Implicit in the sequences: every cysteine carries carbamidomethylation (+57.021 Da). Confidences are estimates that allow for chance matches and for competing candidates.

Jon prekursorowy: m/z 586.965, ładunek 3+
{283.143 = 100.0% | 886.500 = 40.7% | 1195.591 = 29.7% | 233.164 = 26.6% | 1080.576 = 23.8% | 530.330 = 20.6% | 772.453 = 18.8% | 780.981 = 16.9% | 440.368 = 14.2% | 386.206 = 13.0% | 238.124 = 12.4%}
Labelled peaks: y4 530.330 | y6 +LE 772.453 | y7 +N 886.500 | y9 +GH 1080.576 | y10 +D 1195.591 | a2 283.143
Leading candidate: YFGPVDGHNLEELIR - probable
Mods: none
Theoretical neutral mass: 1757.8737 Da
Intensity explained: 74%
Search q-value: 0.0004
Protein match: 1-deoxy-D-xylulose-5-phosphate synthase (dxs, B1XKC5)
Location: 249-263
Measured neutral mass: 1757.873 Da
Residues whose order the peaks leave open: Y1-V5, G7-H8, L10-E11, E12-R15

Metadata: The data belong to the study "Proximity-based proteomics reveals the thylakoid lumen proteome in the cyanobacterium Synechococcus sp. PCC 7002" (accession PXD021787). Organisms in this study: Synechococcus sp. and Picosynechococcus sp. PCC 7002. Recorded for this sample: strain: PCC 7002; material: cells; medium: A+ medium, 37 °C, continuous light; treatment: biotin-phenol 2.5 mM 30 min then H2O2 10 mM 1 min (APEX2 labelling); extract: streptavidin enrichment of biotinylated proteins, on-bead trypsin digest. Digestion of the proteins employed trypsin. MS used: Q Exactive HF-X. These are deconvoluted peaks, so an ion of higher charge, the precursor included, can appear at its 1+ m/z.